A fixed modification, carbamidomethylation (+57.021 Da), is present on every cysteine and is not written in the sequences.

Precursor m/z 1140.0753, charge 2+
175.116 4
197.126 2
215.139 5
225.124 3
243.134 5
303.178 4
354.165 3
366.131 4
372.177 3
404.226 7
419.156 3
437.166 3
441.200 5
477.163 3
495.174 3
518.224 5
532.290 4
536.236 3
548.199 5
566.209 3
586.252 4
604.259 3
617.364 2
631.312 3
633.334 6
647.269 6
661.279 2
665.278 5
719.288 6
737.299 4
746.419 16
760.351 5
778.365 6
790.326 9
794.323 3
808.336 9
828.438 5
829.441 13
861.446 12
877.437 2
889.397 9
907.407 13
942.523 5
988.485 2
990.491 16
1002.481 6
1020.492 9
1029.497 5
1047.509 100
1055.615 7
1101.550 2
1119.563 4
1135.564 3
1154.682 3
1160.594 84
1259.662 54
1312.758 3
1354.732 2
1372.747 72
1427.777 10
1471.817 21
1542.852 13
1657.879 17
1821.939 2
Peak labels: a2+ = 215.139, b2-H2O+ = 225.124, b2+ = 243.134, y3+ = 303.178, b3-H2O+ = 354.165, SYD internal = 366.131, b3+ = 372.177, y4+ = 404.226, SYDA internal = 437.166, b4-H2O+ = 441.200, ESYD internal = 495.174, y5+ = 532.290, b5-H2O+ = 604.259, y6+ = 633.334, b6-H2O+ = 719.288, b6+ = 737.299, y7+ = 746.419, b7-H2O+ = 790.326, b7+ = 808.336, y16++ = 829.441, y8+ = 861.446, b8-H2O+ = 889.397, b8+ = 907.407, y9+ = 990.491, b9-H2O+ = 1002.481, b9+ = 1020.492, y10-H2O+ = 1029.497, y10+ = 1047.509, b10-H2O+ = 1101.550, b10+ = 1119.563, y11+ = 1160.594, y12+ = 1259.662, y13-H2O+ = 1354.732, y13+ = 1372.747, y14+ = 1471.817, y15+ = 1542.852, y16+ = 1657.879
Peptide: EIESYDAVLVLGEDLTQTGAR - very high
Modified residues: none; Molecular formula: C98H159N25O37; Bonds covered: 16 of 20; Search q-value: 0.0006

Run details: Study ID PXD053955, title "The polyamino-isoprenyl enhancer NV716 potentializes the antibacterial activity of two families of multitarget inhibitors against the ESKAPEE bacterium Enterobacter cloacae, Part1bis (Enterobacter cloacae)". The biological material was derived from Enterobacter cloacae. Conditions of this sample: strain: ATCC 23355; material: cell lysate; extract: streptavidin enrichment of click-labelled proteins. Proteins were cut into peptides with trypsin. The peptides were measured on Q Exactive Plus. Charge deconvolution was applied to those fragments whose charge was readable.